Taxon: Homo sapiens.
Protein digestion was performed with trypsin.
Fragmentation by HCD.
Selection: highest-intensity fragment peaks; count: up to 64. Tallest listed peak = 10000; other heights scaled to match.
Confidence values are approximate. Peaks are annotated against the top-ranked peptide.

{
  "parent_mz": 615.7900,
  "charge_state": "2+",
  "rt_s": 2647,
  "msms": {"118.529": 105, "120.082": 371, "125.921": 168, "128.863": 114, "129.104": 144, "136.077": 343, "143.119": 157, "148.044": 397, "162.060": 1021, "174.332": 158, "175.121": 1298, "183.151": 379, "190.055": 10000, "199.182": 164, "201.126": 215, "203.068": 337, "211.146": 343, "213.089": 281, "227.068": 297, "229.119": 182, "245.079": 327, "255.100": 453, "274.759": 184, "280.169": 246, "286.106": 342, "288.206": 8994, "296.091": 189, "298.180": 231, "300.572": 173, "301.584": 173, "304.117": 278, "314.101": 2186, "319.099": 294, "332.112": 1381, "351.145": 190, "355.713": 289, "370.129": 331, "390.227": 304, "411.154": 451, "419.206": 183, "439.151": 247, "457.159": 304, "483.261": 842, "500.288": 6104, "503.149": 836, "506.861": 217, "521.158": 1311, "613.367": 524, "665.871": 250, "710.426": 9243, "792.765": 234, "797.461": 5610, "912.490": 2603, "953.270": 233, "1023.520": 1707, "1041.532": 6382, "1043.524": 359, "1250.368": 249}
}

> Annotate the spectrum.
175.121 y1 | 288.206 y2 | 500.288 y4 | 613.367 y5 | 710.426 y6 | 355.713 y6^2 | 797.461 y7 | 912.490 y8 | 1041.532 y9 | 190.055 b1 | 319.099 b2 | 521.158 b4 | 483.261 y4-NH3 | 390.227 y7-H2O^2 | 1023.520 y9-H2O | 255.100 b2-CH4SO | 370.129 b3-CH4SO | 457.159 b4-CH4SO | 503.149 b4-H2O | 162.060 a1 | 183.151 int. PL-CO | 201.126 int. DL-CO | 203.068 int. DS | 211.146 int. PL | 213.089 int. PD | 227.068 int. ED-H2O | 229.119 int. DL | 245.079 int. ED | 280.169 int. SPL-H2O | 298.180 int. SPL | 314.101 int. EDS-H2O | 332.112 int. EDS

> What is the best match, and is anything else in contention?
(+42.01)-M(+15.99)EDSPLPDLR
P(correct): 99%

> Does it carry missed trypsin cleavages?
No missed cleavages.

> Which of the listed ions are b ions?
b1, b2 and b4.

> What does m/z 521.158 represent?
You are looking at b4 at m/z 521.158, which corresponds to the first 4 residues (MEDS), charge 1+.

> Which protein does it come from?
Leucine rich adaptor protein 1-like (LURAP1L, Q8IV03), residues 1 to 10.